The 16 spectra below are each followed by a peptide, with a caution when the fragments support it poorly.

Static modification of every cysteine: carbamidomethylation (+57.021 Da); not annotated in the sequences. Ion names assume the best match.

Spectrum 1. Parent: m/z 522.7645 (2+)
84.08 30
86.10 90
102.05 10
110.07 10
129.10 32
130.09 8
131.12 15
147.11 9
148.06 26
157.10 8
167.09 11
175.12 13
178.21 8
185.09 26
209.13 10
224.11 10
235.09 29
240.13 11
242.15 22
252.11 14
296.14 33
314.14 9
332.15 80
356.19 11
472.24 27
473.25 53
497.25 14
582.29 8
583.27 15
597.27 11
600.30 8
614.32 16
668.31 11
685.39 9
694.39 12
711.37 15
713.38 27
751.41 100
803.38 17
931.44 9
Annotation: no assignments
Assignment: unidentified

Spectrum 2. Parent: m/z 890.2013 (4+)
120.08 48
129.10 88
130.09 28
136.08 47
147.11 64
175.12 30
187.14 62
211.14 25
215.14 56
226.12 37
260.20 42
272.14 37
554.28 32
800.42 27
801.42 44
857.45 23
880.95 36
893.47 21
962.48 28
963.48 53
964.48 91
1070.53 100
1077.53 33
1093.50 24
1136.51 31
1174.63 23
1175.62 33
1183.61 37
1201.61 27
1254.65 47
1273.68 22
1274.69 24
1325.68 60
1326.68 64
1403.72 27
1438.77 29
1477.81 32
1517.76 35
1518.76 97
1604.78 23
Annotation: no assignments
Assignment: none found

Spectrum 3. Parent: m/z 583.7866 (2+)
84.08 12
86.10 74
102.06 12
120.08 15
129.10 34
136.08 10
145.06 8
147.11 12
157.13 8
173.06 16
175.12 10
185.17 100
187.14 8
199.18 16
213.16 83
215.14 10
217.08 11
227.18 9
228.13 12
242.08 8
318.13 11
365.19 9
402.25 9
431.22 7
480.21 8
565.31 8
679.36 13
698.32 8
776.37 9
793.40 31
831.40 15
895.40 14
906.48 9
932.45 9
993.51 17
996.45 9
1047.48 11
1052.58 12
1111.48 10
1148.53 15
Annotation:
imm L/I: 86.10
y6: 793.40
y8: 993.51
y5: 679.36
imm E: 102.06
imm Y: 136.08
y1: 175.12
y3: 402.25
y6-NH3: 776.37
y7: 906.48
y4: 565.31
Assignment: [Acetyl]-ESLNNYINR via the M+2 peak
Estimated confidence: 0.90
Other possibilities: none
Monoisotopic mass: 1163.5571 Da; Stretches of unproven order: I7-N8

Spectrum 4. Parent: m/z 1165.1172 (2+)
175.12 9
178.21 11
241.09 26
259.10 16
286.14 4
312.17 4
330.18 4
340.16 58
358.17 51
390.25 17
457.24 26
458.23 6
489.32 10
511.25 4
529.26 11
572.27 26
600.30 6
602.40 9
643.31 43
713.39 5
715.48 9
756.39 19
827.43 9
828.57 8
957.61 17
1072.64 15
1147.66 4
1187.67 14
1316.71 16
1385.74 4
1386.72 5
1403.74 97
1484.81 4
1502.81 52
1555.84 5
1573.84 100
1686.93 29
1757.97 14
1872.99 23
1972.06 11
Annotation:
y14: 1573.84
y12: 1403.74
y13: 1502.81
y15: 1686.93
y17: 1872.99
y3: 390.25
y8: 957.61
y11: 1316.71
y9: 1072.64
y16: 1757.97
y10: 1187.67
y18: 1972.06
y4: 489.32
y1: 175.12
y5: 602.40
y6: 715.48
y7: 828.57
y14-H2O: 1555.84
y12-NH3: 1386.72
y12-H2O: 1385.74
y13-H2O: 1484.81
int. VDA: 286.14
Assignment: [Acetyl]-AGSVVDAIAVSEDDEILLVSKR via the M+1 peak
Estimated confidence: 0.99
Other possibilities: none
Monoisotopic mass: 2327.2220 Da; Stretches of unproven order: A1-V4, S20-K21

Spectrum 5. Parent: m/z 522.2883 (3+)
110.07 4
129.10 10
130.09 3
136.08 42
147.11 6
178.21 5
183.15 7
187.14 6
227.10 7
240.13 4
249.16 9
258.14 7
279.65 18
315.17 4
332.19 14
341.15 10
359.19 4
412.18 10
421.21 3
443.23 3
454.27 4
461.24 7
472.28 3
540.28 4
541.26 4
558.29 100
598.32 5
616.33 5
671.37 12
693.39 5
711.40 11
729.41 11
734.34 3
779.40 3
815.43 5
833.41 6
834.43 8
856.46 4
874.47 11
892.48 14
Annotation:
y5: 558.29
imm Y: 136.08
y5++: 279.65
y3: 332.19
b8: 892.48
y6: 671.37
b7-H2O: 711.40
b7: 729.41
b8-H2O: 874.47
y1-H2O: 129.10
int. PEN: 341.15
int. PENA: 412.18
y7: 834.43
int. PE: 227.10
b2: 258.14
y4: 461.24
y1: 147.11
b6: 616.33
b6-H2O: 598.32
y5-H2O: 540.28
b4-H2O: 454.27
b2-H2O: 240.13
y3-NH3: 315.17
b3: 359.19
y5-NH3: 541.26
y1-NH3: 130.09
int. SGLY: 421.21
b4: 472.28
y4-H2O: 443.23
Assignment: [Acetyl]-SKTISGLYIPENAK via the M+2 peak
Estimated confidence: 0.99
Other possibilities: none
Monoisotopic mass: 1561.8352 Da; Stretches of unproven order: S1-K2, S5-G6, N12-A13

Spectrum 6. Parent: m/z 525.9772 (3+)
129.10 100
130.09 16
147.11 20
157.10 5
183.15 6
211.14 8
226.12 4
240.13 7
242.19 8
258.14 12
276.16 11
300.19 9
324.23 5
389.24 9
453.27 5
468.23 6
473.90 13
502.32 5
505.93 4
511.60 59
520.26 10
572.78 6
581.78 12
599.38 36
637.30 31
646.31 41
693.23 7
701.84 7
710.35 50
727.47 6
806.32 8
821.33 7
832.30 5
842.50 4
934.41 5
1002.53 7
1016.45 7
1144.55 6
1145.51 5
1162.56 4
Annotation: no assignments
Assignment: none found

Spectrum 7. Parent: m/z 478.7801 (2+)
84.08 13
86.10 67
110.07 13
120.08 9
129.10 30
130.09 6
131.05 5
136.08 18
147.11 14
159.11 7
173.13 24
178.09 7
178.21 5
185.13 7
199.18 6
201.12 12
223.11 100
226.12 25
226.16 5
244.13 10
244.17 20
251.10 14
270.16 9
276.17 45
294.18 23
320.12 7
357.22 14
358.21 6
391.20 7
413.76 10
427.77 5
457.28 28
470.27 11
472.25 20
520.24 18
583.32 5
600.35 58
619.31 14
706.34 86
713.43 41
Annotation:
imm L/I: 86.10
y5: 600.35
y6: 713.43
y1-H2O: 129.10
y4: 472.25
y2: 244.17
y1: 147.11
y6++: 357.22
imm K-NH3: 84.08
int. IKNN: 470.27
y7++: 413.76
y3: 358.21
y1-NH3: 130.09
y5-NH3: 583.32
y2-H2O: 226.16
Assignment: [Acetyl]-SLIKNNPK via the M+1 peak
Estimated confidence: 0.90
Other possibilities: none
Monoisotopic mass: 954.5498 Da; Stretches of unproven order: none

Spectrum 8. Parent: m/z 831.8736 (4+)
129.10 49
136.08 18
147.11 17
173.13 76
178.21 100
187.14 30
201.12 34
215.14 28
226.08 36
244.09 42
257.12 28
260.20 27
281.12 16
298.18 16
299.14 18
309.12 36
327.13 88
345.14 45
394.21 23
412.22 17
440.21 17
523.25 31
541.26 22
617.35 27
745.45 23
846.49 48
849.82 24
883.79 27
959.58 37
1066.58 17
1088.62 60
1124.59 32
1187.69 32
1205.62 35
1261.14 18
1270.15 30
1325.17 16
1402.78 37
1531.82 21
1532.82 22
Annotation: no assignments
Assignment: unassigned

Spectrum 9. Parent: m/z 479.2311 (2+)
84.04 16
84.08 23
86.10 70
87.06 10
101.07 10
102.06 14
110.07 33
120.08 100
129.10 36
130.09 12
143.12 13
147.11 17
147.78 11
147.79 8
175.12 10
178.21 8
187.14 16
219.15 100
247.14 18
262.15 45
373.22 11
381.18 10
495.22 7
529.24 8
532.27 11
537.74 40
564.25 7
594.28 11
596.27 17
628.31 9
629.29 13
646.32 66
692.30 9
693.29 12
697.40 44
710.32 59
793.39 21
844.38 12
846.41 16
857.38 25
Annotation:
imm F: 120.08
a2: 219.15
y6-CH4SO: 646.32
y6: 710.32
y1-H2O: 129.10
y7: 857.38
imm K-NH3: 84.08
y7-CH4SO: 793.39
b2: 247.14
y5: 596.27
y1: 147.11
y6-NH3: 693.29
y1-NH3: 130.09
y5-CH4SO: 532.27
y3: 381.18
imm N: 87.06
y6-H2O: 692.30
y4: 495.22
Assignment: VFNTNSM[Oxidation]K via the M+1 peak
Estimated confidence: 0.99
Other possibilities: none
Monoisotopic mass: 955.4433 Da; Stretches of unproven order: S6-M7

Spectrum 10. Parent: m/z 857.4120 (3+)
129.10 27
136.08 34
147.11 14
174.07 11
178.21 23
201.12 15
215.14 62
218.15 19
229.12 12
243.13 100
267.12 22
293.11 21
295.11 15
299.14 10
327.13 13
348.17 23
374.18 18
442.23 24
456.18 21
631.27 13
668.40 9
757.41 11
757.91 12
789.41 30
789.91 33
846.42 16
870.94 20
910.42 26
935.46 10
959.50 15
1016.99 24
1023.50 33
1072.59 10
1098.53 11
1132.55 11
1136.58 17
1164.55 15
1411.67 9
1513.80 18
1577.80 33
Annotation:
b2: 243.13
a2: 215.14
imm Y: 136.08
y14: 1577.80
y9: 1023.50
y14++ iso1: 789.91
y14++: 789.41
y1-H2O: 129.10
y8: 910.42
y17++: 1016.99
int. PTDK: 442.23
int. MY-CO: 267.12
int. YE: 293.11
int. YYE: 456.18
y15++: 870.94
y2: 218.15
b3: 374.18
y14-CH4SO: 1513.80
y10: 1136.58
y8-CH4SO: 846.42
y9-CH4SO: 959.50
int. MY: 295.11
y2-NH3: 201.12
y1: 147.11
int. YY: 327.13
y14-CH4SO++ iso1: 757.91
y18++: 1098.53
y14-CH4SO++: 757.41
int. YY-CO: 299.14
y10-CH4SO: 1072.59
y16++: 935.46
int. PTDKII: 668.40
Assignment: IEMYYEYPTDKIISM[Oxidation]SEEIAK via the M+1 peak
Estimated confidence: 0.99
Other possibilities: none
Monoisotopic mass: 2568.2015 Da; Stretches of unproven order: I1-E2, P8-K11, S14-I19

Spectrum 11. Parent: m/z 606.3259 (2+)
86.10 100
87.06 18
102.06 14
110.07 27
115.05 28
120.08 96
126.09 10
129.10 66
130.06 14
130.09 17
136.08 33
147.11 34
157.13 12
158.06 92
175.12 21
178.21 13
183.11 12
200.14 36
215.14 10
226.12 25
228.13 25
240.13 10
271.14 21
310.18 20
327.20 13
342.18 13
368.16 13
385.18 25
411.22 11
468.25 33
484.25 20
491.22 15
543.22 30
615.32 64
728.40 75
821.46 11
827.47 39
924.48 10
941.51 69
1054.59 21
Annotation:
imm L/I: 86.10
imm F: 120.08
y6: 728.40
y8: 941.51
y1-H2O: 129.10
y5: 615.32
y7: 827.47
int. IN-CO: 200.14
y1: 147.11
imm Y: 136.08
y4: 468.25
int. IN: 228.13
y9: 1054.59
y2: 310.18
imm N: 87.06
y1-NH3: 130.09
int. INV: 327.20
y3: 411.22
y8-NH3: 924.48
Assignment: [Acetyl]-N[Deamidated]INVLFGTYK
Estimated confidence: 0.70
Other possibilities: [Acetyl]-NINVLFGTYK via the M+1 peak (0.20)
A deamidated peptide is hard to tell from a heavier isotope of the unmodified one.

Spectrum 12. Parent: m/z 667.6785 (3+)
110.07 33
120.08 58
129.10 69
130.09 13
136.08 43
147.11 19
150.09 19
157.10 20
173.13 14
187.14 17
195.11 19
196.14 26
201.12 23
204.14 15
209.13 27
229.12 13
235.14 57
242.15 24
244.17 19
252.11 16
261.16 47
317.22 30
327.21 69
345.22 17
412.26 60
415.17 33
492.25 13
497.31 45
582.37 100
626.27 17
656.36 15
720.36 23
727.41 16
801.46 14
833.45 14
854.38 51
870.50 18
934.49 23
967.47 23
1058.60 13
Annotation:
y1-H2O: 129.10
y3-CH4SO: 327.21
b7: 854.38
imm Y: 136.08
imm H: 110.07
b3: 415.17
y6: 720.36
y8: 934.49
b8: 967.47
y2: 244.17
y1: 147.11
y8-CH4SO: 870.50
b5: 626.27
b2: 252.11
y6-CH4SO: 656.36
y7: 833.45
y4: 492.25
y1-NH3: 130.09
Assignment: NHYPNIDIVTLDITM[Oxidation]PK via the M+1 peak
Estimated confidence: 0.99
Other possibilities: none
Monoisotopic mass: 1999.0085 Da; Stretches of unproven order: N1-H2, P4-N5, I6-D7, D12-I13, T14-M15

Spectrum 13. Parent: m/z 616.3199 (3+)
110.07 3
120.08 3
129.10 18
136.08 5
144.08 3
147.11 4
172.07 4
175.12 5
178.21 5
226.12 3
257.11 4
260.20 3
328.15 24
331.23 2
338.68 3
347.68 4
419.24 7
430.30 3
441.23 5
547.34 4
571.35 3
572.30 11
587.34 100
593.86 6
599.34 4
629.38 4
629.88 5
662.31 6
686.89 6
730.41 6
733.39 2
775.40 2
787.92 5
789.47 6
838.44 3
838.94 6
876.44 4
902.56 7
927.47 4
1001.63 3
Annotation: no assignments
Assignment: no peptide assigned

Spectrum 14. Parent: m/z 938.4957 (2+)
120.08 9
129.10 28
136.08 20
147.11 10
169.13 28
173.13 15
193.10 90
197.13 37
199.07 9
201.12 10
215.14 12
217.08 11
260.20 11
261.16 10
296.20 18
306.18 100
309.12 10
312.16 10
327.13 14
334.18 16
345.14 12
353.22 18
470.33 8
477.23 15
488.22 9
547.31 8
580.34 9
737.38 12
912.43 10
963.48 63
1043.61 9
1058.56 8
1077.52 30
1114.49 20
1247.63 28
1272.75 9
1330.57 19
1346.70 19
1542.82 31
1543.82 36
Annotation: no assignments
Assignment: no reliable match

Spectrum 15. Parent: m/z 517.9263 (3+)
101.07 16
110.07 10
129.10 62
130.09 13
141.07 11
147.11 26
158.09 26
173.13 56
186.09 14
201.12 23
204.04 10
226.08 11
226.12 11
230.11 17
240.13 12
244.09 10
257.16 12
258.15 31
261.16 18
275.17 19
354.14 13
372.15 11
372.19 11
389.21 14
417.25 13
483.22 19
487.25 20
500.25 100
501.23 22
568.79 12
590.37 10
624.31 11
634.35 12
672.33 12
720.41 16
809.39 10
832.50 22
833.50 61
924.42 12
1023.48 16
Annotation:
y1-H2O: 129.10
a2: 158.09
y1: 147.11
y4: 487.25
y2: 261.16
imm Q: 101.07
y9: 1023.48
b2: 186.09
y1-NH3: 130.09
y10++: 568.79
y6: 672.33
y8: 924.42
y3-H2O: 372.19
y11-NH3++: 624.31
imm H: 110.07
y7: 809.39
Assignment: NATQIVN[Deamidated]HANPENK via the M+1 peak
Estimated confidence: 0.99
Other possibilities: none
Monoisotopic mass: 1549.7485 Da; Stretches of unproven order: N1-A2, T3-Q4, A9-N10, P11-E12

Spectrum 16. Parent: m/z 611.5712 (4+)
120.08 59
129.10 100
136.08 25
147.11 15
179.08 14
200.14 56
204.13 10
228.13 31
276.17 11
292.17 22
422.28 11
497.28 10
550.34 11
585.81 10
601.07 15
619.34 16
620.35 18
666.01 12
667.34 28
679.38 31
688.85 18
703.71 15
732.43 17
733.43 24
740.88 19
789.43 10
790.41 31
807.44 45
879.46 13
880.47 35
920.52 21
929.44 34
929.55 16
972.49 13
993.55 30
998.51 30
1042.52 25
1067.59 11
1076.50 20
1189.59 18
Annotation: no assignments
Assignment: no confident match

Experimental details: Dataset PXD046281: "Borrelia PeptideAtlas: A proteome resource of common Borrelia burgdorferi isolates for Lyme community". Organism of origin: Borreliella burgdorferi. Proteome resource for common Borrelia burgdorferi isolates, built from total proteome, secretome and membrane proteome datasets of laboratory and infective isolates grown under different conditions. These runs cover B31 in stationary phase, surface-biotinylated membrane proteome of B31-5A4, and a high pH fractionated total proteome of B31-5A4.